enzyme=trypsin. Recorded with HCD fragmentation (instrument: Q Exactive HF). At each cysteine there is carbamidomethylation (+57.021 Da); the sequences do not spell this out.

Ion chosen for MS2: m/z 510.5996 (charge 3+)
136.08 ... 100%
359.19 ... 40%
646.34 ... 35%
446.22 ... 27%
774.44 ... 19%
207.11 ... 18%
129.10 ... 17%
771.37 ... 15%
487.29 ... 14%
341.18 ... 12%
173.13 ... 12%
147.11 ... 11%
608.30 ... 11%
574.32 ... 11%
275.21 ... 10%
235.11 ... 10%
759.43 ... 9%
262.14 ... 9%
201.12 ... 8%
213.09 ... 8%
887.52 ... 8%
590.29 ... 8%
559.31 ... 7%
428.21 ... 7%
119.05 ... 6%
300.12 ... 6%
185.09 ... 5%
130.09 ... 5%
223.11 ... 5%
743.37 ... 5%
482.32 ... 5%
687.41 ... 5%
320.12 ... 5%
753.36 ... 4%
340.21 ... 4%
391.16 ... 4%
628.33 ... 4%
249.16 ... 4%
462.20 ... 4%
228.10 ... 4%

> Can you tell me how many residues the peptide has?
A total of 14 residues.

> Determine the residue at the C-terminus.
K (lysine).

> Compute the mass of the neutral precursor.
It comes to 1528.777 Da, via (m/z − 1.00728) × 3.

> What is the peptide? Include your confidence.
KYAASSYLSLSPDK
Confidence: high, 99%

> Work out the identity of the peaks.
129.10,y1-18
130.09,y1-17
136.08,imm. Y
147.11,y1
173.13,internal LS-28
185.09,internal SP
201.12,internal LS
207.11,internal YA-28
213.09,internal PD
235.11,internal YA
262.14,y2
300.12,internal SPD
341.18,y3-18
359.19,y3
428.21,y4-18
446.22,y4
559.31,y5
590.29,b6-18
608.30,b6
628.33,y6-18
646.34,y6
743.37,a7
753.36,b7-18
759.43,y7
771.37,b7

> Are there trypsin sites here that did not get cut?
1 left uncut: after K1.

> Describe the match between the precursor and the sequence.
Calculated m/z: 510.5997; error: -0.2 ppm.